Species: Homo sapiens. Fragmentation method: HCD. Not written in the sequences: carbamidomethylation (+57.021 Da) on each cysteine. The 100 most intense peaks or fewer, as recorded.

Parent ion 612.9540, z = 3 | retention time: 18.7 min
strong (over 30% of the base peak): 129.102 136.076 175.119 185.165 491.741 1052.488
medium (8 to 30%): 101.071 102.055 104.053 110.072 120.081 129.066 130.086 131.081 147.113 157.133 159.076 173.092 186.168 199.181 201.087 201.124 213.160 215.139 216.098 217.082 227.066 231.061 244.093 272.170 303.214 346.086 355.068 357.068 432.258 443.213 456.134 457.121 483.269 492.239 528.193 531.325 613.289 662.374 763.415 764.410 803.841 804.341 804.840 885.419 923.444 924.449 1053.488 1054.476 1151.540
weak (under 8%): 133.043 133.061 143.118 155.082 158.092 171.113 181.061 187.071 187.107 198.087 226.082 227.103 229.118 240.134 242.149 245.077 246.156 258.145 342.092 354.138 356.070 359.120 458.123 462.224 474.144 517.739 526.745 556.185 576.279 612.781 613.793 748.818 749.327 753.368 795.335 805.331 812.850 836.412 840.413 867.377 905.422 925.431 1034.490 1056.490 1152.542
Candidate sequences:
1. VIQDDDVECTMVEKR (0.99)
Modifications: only the fixed ones; Formula: C74H125N21O29S2; Calculated mass: 1835.8393 Da; Precursor error: +0.4 ppm; Explained intensity: 43%; Bond coverage: 11 of 14
Assigned peaks: imm Q (101.071), imm E (102.055), imm M (104.053), imm C(cam) (133.043), y1-NH3 (158.092), y1 (175.119), a2 (185.165), a2 13C (186.168), b2 (213.160), y2 (303.214), internal DDD (346.086), internal QDD (359.120), y3 (432.258), y7(2+) (462.224), internal QDDD (474.144), y8-H2O(2+) (517.739), y8(2+) (526.745), y4 (531.325), y9(2+) (576.279), y5 (662.374), y12(2+) (748.818), y12(2+) 13C (749.327), y6 (763.415), y13-H2O(2+) (803.841), y13-NH3(2+) (804.341), y13-NH3(2+) 13C (804.840), y13(2+) (812.850), y7 (923.444), y7 13C (924.449), y8 (1052.488), y8 13C (1053.488)